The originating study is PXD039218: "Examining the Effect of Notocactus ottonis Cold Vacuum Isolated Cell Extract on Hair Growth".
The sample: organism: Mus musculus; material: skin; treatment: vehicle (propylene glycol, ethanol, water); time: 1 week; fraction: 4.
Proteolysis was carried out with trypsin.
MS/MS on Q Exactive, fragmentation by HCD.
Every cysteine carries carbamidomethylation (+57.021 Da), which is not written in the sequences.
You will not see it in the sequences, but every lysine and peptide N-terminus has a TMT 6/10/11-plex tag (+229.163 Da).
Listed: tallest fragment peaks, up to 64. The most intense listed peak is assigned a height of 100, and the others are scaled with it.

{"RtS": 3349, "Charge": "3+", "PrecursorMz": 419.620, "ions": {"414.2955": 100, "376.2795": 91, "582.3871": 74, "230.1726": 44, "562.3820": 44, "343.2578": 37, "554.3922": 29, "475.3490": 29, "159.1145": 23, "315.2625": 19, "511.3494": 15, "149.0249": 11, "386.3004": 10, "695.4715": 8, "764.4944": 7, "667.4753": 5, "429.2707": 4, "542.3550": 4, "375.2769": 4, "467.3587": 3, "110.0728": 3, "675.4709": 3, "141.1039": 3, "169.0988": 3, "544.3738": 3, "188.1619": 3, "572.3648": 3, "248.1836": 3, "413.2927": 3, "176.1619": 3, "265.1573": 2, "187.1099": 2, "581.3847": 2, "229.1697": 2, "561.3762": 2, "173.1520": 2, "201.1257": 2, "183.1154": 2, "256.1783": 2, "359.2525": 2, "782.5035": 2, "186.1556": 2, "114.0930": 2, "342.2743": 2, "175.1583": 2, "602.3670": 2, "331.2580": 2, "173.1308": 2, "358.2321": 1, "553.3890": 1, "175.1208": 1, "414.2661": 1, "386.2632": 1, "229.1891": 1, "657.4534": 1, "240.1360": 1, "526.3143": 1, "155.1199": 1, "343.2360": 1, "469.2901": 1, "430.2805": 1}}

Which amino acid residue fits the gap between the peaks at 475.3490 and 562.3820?
The distance between the peaks is 87.0330, which fits the residue mass of serine (S), 87.0320.

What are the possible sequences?
LAPALSVK
Match confidence: confident
Runners-up: none

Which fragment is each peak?
internal AP-CO: 141.10
internal SV-CO: 159.11
internal AP: 169.10
internal LS-CO: 173.13
internal LS-H2O: 183.12
internal SV: 187.11
internal LS: 201.13
whole tag: 230.17
internal APA: 240.14
a1: 315.26
b1: 343.26
y1-NH3: 359.25
y1: 376.28
a2: 386.30
b2: 414.30
y2: 475.35
b3: 511.35
y3-H2O: 544.37
a4: 554.39
y3: 562.38
b4: 582.39
y4-H2O: 657.45
a5: 667.48
y4: 675.47
b5: 695.47
b6-H2O: 764.49
b6: 782.50

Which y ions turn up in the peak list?
y1, y2, y3 and y4.